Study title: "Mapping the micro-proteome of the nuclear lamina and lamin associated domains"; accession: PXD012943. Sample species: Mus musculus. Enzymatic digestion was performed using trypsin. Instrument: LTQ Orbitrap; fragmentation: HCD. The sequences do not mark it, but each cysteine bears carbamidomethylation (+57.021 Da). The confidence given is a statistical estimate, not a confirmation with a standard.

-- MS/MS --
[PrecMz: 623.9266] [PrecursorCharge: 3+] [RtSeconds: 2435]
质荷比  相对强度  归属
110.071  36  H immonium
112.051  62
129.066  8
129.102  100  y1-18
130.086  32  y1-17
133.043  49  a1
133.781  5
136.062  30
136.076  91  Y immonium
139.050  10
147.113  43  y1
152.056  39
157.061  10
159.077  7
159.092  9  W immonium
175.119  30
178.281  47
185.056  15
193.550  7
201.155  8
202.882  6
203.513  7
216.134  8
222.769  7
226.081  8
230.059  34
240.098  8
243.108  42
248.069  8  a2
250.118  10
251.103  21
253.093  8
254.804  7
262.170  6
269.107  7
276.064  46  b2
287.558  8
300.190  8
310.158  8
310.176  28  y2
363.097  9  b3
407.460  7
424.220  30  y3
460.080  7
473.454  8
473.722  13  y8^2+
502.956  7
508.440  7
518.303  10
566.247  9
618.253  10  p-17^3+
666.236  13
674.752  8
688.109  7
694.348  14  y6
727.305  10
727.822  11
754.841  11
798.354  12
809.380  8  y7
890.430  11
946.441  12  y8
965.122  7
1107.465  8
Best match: CDSSKWCHDNGVNYK
Estimated confidence: very high, 99%
Elemental formula: C77H112N24O27S2
Theoretical neutral mass: 1868.7570 Da
Matched intensity: 46%
Bond coverage: 8 of 14
From protein: Fibronectin (Fn1, P11276)
Position in protein: 2335-2349
Species: Mus musculus
Observed mass: 1868.758 Da